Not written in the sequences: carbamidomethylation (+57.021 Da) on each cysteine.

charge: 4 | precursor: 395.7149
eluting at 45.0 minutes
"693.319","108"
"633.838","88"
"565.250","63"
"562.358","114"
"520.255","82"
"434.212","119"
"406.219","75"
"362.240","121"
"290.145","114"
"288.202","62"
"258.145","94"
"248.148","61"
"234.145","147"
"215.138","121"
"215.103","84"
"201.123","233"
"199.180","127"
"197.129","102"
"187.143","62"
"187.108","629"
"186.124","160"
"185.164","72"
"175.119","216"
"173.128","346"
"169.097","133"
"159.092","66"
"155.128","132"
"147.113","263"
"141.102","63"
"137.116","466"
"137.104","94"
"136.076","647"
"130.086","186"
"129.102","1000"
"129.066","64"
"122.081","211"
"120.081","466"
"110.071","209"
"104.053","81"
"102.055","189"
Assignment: VDVGKDQEFTVKSK - 90%
PTMs: none
Chemical formula: C69H114N18O24
Precursor error: +3.3 ppm
Source protein: Filamin-A (FLNA, P21333)
Position in protein: 983-996
What each peak is: 102.06 [imm(E)] | 120.08 [imm(F)] | 129.10 [y1-H2O] | 130.09 [y1-NH3] | 147.11 [y1] | 187.11 [a2] | 215.10 [b2] | 234.15 [y2] | 362.24 [y3] | 562.36 [y5] | 633.84 [y11 2+]

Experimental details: The sample derives from Homo sapiens. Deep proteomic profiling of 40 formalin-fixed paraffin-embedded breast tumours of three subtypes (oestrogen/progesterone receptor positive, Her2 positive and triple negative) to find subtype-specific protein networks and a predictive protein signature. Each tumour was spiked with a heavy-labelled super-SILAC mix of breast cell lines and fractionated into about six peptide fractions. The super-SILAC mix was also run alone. Proteins were cut into peptides with trypsin. The fragments were produced by HCD.